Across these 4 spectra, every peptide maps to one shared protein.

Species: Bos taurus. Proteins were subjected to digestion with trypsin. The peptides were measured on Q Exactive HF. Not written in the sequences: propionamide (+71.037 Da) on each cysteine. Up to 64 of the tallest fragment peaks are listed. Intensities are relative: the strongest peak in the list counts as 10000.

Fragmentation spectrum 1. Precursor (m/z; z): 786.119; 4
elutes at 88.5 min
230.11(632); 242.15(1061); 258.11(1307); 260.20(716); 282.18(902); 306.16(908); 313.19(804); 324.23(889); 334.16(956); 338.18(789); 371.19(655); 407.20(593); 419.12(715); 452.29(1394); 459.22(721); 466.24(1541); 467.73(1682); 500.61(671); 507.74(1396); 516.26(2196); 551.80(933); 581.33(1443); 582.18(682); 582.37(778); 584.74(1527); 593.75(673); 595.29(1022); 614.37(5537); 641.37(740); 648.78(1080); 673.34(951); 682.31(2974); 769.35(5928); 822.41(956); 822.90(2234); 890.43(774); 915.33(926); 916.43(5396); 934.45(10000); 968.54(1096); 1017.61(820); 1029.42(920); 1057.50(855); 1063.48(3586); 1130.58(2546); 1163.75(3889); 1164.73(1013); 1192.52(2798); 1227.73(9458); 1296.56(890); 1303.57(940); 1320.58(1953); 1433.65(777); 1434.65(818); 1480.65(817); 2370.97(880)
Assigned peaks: y2 338.18, y3 466.24, y4 595.29, y5 682.31, y6 769.35, y7 916.43, y8 1063.48, y9 1192.52, y10 1320.58, y11 1433.65, y13++ 822.41, b2 334.16, b6 915.33, y10-NH3 1303.57, b10-H2O 1296.56, b12-H2O 1480.65, a2 306.16, internal-LAP 282.18, internal-QLA 313.19, internal-PII 324.23, internal-IQE 371.19, internal-CED 419.12, internal-PIIQ 452.29, internal-PIIQE 581.33, y11 isotope 1434.65
ID: WFYCEDLGTQLAPIIQEFFSSEQYR
Confidence: confident

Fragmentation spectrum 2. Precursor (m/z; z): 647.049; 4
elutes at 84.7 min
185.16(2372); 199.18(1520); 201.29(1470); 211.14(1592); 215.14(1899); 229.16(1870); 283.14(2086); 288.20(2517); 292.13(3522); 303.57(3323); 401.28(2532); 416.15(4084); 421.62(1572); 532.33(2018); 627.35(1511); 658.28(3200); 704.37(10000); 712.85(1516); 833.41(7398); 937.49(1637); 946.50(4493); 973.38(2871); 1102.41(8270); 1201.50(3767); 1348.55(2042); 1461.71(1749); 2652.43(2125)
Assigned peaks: y2 288.20, y3 401.28, y4 532.33, y6 704.37, y7 833.41, y8 946.50, b3 416.15, b5 658.28, b8 973.38, b9 1102.41, b10 1201.50, b11 1348.55, internal-YQ 292.13
ID: DYHIEEGEEVFYQLEGDMLLR
Confidence: confident

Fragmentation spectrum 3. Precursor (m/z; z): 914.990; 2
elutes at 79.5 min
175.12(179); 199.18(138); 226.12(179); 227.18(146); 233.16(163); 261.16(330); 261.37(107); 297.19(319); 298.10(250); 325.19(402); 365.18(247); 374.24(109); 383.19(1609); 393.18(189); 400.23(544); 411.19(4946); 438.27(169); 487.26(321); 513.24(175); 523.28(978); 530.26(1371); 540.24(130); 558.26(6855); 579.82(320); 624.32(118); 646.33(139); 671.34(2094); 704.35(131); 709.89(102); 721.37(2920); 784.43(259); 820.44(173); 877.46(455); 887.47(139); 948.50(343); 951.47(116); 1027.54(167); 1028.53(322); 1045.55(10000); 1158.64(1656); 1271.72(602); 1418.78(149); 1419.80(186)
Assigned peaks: y1 175.12, y3 400.23, y4 487.26, y5 624.32, y6 721.37, y7 820.44, y8 877.46, y9 948.50, y10 1045.55, y10++ 523.28, y11 1158.64, y11++ 579.82, y12 1271.72, y13 1418.78, y13++ 709.89, b3 298.10, b4 411.19, b5 558.26, b6 671.34, b7 784.43, y6-NH3 704.35, y10-H2O 1027.54, y10-NH3 1028.53, b4-H2O 393.18, b5-H2O 540.24, a4 383.19, a5 530.26, internal-LL-CO 199.18, internal-PQ 226.12, internal-LL 227.18, internal-IF-CO 233.16, internal-IF 261.16, internal-PAGV 325.19, internal-IFL 374.24
ID: (-17.03)-QGEIFLLPAGVPHSPQR
Confidence: confident

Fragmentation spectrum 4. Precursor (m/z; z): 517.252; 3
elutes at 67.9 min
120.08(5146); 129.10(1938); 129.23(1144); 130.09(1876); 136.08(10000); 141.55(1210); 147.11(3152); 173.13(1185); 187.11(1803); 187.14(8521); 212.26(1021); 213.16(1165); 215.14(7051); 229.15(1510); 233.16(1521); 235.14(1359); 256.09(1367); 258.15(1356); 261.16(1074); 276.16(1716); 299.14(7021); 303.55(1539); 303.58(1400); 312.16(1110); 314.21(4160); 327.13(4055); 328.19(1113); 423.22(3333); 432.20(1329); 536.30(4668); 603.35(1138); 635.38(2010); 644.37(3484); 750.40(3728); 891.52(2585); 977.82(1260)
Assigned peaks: y1 147.11, y2 276.16, y3 423.22, y4 536.30, y5 635.38, y6 750.40, b2 327.13, y1-H2O 129.10, y1-NH3 130.09, y2-H2O 258.15, a2 299.14, internal-VL 213.16, internal-LF-CO 233.16, internal-LF 261.16, internal-DVL 328.19, Imm-F 120.08, Imm-Y 136.08
ID: YYVGDTTDVLFEK
Confidence: confident

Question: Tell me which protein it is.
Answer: 3-hydroxyanthranilate 3,4-dioxygenase (HAAO, Q0VCA8).

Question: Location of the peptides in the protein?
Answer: DYHIEEGEEVFYQLEGDMLLR (45-65), QGEIFLLPAGVPHSPQR (79-95), YYVGDTTDVLFEK (118-130), WFYCEDLGTQLAPIIQEFFSSEQYR (131-155).

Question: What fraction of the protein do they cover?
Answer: 76/286 residues (27%).